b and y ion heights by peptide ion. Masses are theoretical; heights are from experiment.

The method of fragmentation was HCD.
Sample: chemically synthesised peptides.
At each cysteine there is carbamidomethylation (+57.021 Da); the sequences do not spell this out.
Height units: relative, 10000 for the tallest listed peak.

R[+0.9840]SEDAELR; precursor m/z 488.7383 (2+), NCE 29
(175.119,1500) [y1]
(244.645,200) [y4++]
(245.124,300) [b2]
(288.203,3601) [y2]
(366.680,300) [y6++]
(401.682,200) [b7++]
(410.196,1300) [y7++]
(417.246,2900) [y3]
(488.283,9199) [y4]
(603.310,10000) [y5]
(732.352,6699) [y6]
(819.384,4399) [y7]

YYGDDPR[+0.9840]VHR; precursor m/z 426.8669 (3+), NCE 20
(175.119,500) [y1]
(312.178,700) [y2]
(327.134,1899) [b2]
(333.196,4500) [y5++]
(384.155,100) [b3]
(390.709,1801) [y6++]
(411.246,1000) [y3]
(448.223,300) [y7++]
(476.733,10000) [y8++]
(558.265,4500) [y9++]
(614.209,800) [b5]
(665.384,600) [y5]

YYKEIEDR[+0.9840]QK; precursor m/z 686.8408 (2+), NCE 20
(147.113,800) [y1]
(275.171,1600) [y2]
(327.134,1700) [b2]
(432.257,3501) [y3]
(455.229,1700) [b3]
(523.777,10000) [y8++]
(547.283,2500) [y4]
(584.271,2300) [b4]
(605.309,1899) [y9++]
(613.788,100) [b9++]
(676.326,2700) [y5]
(697.356,2100) [b5]
(789.410,2300) [y6]
(826.398,1700) [b6]
(918.453,3201) [y7]
(941.425,2500) [b7]
(1046.548,1801) [y8]
(1098.510,300) [b8]
(1226.569,400) [b9]

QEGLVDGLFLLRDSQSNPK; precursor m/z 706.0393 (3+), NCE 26
(244.166,700) [y2]
(258.108,1200) [b2]
(315.130,400) [b3]
(428.214,400) [b4]
(466.233,100) [y8++]
(522.775,200) [y9++]
(579.317,400) [y10++]
(652.852,900) [y11++]
(660.331,200) [y6]
(709.394,400) [y12++]
(737.904,3401) [y13++]
(795.418,10000) [y14++]
(836.439,300) [b15++]
(844.952,7402) [y15++]
(901.494,500) [y16++]
(930.005,3701) [y17++]
(994.526,600) [y18++]

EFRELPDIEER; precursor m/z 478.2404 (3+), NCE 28
(175.119,3899) [y1]
(304.162,5498) [y2]
(379.688,9502) [y6++]
(433.204,9102) [y3]
(546.288,9399) [y4]
(562.262,4299) [b4]
(578.801,1100) [y9++]
(661.315,10000) [y5]
(675.346,7598) [b5]
(758.368,8198) [y6]
(887.426,3701) [b7]

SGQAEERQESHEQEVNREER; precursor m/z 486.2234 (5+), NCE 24
(145.061,10000) [b2]
(175.119,800) [y1]
(273.119,3101) [b3]
(304.162,300) [y2]
(344.156,800) [b4]
(396.858,200) [y9+++]
(401.712,900) [y6++]
(442.545,1100) [y10+++]
(466.233,1100) [y7++]
(471.555,6802) [y11+++]
(530.263,1899) [y8++]
(594.784,3101) [y9++]
(652.304,1300) [y15+++]
(663.313,700) [y10++]
(695.318,2500) [y16+++]
(706.829,600) [y11++]
(718.997,4900) [y17+++]

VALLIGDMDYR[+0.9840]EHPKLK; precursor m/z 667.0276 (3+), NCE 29
(147.113,700) [y1]
(171.113,6099) [b2]
(260.197,800) [y2]
(284.197,9102) [b3]
(388.292,200) [y3]
(397.281,3899) [b4]
(485.345,3999) [y4]
(510.365,600) [b5]
(536.301,500) [y8++]
(593.814,200) [y9++]
(622.404,1400) [y5]
(659.335,900) [y10++]
(716.848,1300) [y11++]
(745.359,10000) [y12++]
(751.446,1700) [y6]
(801.901,8999) [y13++]
(858.443,4199) [y14++]
(908.531,400) [y7]
(914.985,1899) [y15++]
(950.503,600) [y16++]
(1071.595,500) [y8]
(1186.621,600) [y9]
(1489.710,200) [y12]

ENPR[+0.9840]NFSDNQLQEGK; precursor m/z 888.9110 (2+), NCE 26
(147.113,100) [y1]
(204.134,800) [y2]
(244.093,300) [b2]
(333.177,900) [y3]
(461.235,800) [y4]
(574.320,500) [y5]
(612.274,100) [b5]
(702.378,200) [y6]
(759.342,1600) [b6]
(767.368,10000) [y13++]
(816.421,500) [y7]
(824.390,100) [y14++]
(931.448,500) [y8]
(1018.480,1700) [y9]
(1165.548,1100) [y10]
(1279.591,1600) [y11]
(1533.729,100) [y13]

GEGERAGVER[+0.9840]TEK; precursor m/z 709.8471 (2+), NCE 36
(147.113,6201) [y1]
(187.071,1700) [b2]
(244.093,400) [b3]
(276.155,3101) [y2]
(373.135,200) [b4]
(377.203,10000) [y3]
(378.685,100) [b8++]
(443.207,300) [b9++]
(529.237,1200) [b5]
(534.288,400) [y4]
(572.273,500) [b11++]
(600.274,500) [b6]
(616.815,400) [y11++]
(657.295,900) [b7]
(663.331,200) [y5]
(756.363,3000) [b8]
(885.406,5898) [b9]
(1042.491,500) [b10]
(1143.539,200) [b11]
(1272.582,500) [b12]

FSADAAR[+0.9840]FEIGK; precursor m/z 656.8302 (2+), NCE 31
(147.113,1200) [y1]
(204.134,7202) [y2]
(235.108,8398) [b2]
(306.145,700) [b3]
(317.218,4900) [y3]
(421.172,2900) [b4]
(434.203,200) [b8++]
(446.261,2900) [y4]
(446.748,200) [y8++]
(492.209,1300) [b5]
(504.261,200) [y9++]
(539.780,100) [y10++]
(563.246,1000) [b6]
(583.296,100) [y11++]
(593.329,10000) [y5]
(720.331,300) [b7]
(750.414,2400) [y6]
(821.452,4800) [y7]
(892.489,3601) [y8]
(996.442,200) [b9]
(1007.516,3799) [y9]
(1078.553,3999) [y10]
(1165.585,2100) [y11]

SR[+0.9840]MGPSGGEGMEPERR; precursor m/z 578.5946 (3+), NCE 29
(166.114,100) [y2++]
(175.119,100) [y1]
(245.124,1000) [b2]
(331.220,200) [y2]
(376.165,300) [b3]
(437.714,100) [y7++]
(530.746,100) [y9++]
(557.315,100) [y4]
(559.256,500) [y10++]
(602.772,600) [y11++]
(651.299,3501) [y12++]
(679.810,7998) [y13++]
(745.330,10000) [y14++]

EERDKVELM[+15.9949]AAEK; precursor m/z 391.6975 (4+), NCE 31
(147.113,8599) [y1]
(276.155,3899) [y2]
(347.193,5601) [y3]
(379.196,600) [b6++]
(415.194,400) [b3]
(418.230,10000) [y4]
(443.717,2200) [b7++]
(500.259,4099) [b8++]
(530.221,1801) [b4]
(565.265,500) [y5]
(609.295,400) [b10++]
(658.315,1600) [b5]
(757.384,500) [b6]
(886.427,1200) [b7]